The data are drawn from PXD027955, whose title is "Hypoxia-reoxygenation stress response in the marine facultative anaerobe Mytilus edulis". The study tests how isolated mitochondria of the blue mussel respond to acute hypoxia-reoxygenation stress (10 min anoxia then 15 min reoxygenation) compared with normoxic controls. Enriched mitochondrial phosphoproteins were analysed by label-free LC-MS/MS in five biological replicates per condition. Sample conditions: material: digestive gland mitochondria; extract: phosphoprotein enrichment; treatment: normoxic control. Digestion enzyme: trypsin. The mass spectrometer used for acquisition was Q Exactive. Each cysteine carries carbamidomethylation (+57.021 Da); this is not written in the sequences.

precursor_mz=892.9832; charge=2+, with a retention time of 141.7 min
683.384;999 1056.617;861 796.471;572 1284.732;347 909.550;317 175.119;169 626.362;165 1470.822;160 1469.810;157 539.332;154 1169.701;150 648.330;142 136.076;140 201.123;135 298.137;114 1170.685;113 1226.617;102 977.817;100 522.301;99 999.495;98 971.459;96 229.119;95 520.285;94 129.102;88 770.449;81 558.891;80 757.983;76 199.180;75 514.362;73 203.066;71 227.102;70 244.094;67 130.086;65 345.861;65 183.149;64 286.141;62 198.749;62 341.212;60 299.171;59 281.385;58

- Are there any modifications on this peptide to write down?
  No, there is none to report.

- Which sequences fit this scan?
  DSLGQDIFLIGSPGPLR
Confidence: 99%
Other contenders: none found

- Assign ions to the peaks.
  y1 175.12 | int SL 201.12 | b2 203.07 | int DI 229.12 | int QD 244.09 | b3-H2O 298.14 | int LGQ 299.17 | y5-NH3 522.30 | y5 539.33 | y6 626.36 | y7 683.38 | y8 796.47 | y9 909.55 | y10 1056.62 | y11 1169.70 | y12 1284.73 | y14 1469.81 | y14 isotope 1470.82

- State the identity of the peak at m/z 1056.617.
  m/z 1056.617 is y10: the last 10 residues (FLIGSPGPLR), charge 1+.

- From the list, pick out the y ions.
  y1, y5, y6, y7, y8, y9, y10, y11, y12 and y14.

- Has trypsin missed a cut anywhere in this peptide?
  The peptide contains none.